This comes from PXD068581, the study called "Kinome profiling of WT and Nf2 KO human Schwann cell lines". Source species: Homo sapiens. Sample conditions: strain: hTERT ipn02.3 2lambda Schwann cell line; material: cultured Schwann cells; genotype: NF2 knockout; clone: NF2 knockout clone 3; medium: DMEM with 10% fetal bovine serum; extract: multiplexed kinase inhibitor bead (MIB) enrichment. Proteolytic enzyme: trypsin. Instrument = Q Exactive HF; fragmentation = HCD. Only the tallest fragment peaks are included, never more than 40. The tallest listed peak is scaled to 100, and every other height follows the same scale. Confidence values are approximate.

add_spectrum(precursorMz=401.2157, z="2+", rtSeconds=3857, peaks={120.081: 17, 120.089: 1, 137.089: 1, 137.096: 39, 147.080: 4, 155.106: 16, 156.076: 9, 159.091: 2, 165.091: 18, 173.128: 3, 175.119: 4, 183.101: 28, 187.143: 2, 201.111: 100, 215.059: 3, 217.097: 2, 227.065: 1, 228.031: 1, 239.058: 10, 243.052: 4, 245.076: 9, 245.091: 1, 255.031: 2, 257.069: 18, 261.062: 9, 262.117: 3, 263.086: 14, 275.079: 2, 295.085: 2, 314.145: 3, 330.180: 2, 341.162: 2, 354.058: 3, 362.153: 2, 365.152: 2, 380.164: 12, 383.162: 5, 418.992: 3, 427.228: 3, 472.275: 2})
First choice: FNILGTH
Confidence: 55%
Annotation:
m/z 120.081: Imm-F
m/z 156.076: y1
m/z 314.145: y3
m/z 262.117: b2
m/z 427.228: y4
m/z 245.091: b2-NH3